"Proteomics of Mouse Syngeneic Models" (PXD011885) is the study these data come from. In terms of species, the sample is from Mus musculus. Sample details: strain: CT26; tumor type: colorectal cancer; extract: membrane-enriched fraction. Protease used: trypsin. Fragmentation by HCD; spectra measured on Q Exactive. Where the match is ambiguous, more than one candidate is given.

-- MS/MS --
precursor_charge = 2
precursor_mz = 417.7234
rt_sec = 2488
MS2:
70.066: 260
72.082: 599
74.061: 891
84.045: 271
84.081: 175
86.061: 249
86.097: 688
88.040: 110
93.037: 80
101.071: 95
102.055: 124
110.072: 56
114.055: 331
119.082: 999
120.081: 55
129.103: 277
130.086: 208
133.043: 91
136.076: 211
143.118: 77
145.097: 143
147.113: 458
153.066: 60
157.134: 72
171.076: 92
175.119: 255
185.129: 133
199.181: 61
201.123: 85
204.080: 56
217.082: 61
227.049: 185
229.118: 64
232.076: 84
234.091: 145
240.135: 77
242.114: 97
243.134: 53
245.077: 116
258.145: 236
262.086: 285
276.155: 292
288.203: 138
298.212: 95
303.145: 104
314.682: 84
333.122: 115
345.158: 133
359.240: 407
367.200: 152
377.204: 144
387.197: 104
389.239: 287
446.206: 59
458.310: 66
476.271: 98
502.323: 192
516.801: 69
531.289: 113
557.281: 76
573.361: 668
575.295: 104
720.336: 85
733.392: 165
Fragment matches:
74.061 a_1
86.097 imm L/I
573.361 y_5
147.113 y_1
276.155 y_2
389.239 y_3
262.086 b_2
129.103 y_1-H2O
84.045 imm E-H2O
258.145 y_2-H2O
130.086 y_1-NH3
502.323 y_4
84.081 imm K-NH3
733.392 y_6
367.200 y_6 2+
234.091 a_2
345.158 internal-C(+57.02)AL
102.055 imm E
333.122 b_3
298.212 internal-ALL
133.043 imm C(cam)
446.206 b_4
Top hit: TC(+57.02)ALLEK
Assignment confidence: almost certain, 99%
Other possibilities: nothing close
Elemental formula: C35H63N9O12S; Protein: Aspartyl/asparaginyl beta-hydroxylase (Asph, Q8BSY0); Observed mass: 833.432 Da